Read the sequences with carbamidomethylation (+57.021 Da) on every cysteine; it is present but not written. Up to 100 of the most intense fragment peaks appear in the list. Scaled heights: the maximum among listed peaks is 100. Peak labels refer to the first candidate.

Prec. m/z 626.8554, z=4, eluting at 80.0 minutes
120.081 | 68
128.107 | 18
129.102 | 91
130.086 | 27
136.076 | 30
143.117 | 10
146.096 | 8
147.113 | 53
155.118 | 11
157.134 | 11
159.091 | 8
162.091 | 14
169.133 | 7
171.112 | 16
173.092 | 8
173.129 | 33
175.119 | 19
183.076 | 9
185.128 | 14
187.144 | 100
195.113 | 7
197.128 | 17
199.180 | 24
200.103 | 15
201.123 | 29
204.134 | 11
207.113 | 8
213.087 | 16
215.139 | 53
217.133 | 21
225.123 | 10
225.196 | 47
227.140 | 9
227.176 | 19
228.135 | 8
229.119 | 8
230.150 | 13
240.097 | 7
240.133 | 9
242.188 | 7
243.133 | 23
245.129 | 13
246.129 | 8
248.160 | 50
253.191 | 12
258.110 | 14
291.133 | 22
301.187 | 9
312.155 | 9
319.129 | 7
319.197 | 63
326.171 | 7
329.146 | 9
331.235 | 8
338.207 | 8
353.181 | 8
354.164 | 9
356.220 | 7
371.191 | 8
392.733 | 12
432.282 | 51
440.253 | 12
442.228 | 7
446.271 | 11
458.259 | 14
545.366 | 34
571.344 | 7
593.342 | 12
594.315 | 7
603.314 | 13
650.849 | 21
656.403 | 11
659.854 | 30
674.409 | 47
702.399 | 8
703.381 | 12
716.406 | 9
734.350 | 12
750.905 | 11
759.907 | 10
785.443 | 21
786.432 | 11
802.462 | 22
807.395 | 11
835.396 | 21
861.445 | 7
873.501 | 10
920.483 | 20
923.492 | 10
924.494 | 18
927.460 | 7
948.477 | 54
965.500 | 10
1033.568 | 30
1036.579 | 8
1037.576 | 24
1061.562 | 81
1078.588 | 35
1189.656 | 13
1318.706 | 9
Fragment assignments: 147.113 y1; 248.160 y2; 319.197 y3; 432.282 y4; 545.366 y5; 674.409 y6; 802.462 y7; 873.501 y8; 201.123 b2; 734.350 b6; 835.396 b7; 948.477 b8; 1061.562 b9; 1189.656 b10; 1318.706 b11; 659.854 b11++; 759.907 b13++; 129.102 y1-H2O; 130.086 y1-NH3; 230.150 y2-H2O; 301.187 y3-H2O; 656.403 y6-H2O; 785.443 y7-NH3; 392.733 y7-H2O++; 650.849 b11-H2O++; 750.905 b13-H2O++; 173.129 a2; 807.395 a7; 920.483 a8; 1033.568 a9; 157.134 IA-CO internal; 173.092 AT internal; 185.128 IA internal; 187.144 TL-CO internal; 197.128 TL-H2O internal; 199.180 LL-CO internal; 200.103 AQ internal; 215.139 TL internal; 225.123 EI-H2O internal; 227.176 LL internal; 240.097 QE-H2O internal; 242.188 LK internal; 243.133 EI internal; 258.110 QE internal; 329.146 AQE internal; 338.207 EII-H2O internal; 353.181 QEI-H2O internal; 356.220 EII internal; 371.191 QEI internal; 442.228 IAQE internal; 458.259 KEIS internal; 120.081 immonium F
Best match: ISFDRDTLLKEISIAQEIIATK, probability 99%
Mods: none
Calculated monoisotopic mass: 2503.3898 Da
Backbone bonds with an ion: 16 of 21
Protein's organism: Treponema denticola

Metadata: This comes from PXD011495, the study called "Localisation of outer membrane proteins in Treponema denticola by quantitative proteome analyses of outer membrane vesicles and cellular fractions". Taxonomy: Treponema denticola ATCC 35405. The sample: strain: ATCC 35405. The proteins had been digested by trypsin. Instrument: Q Exactive.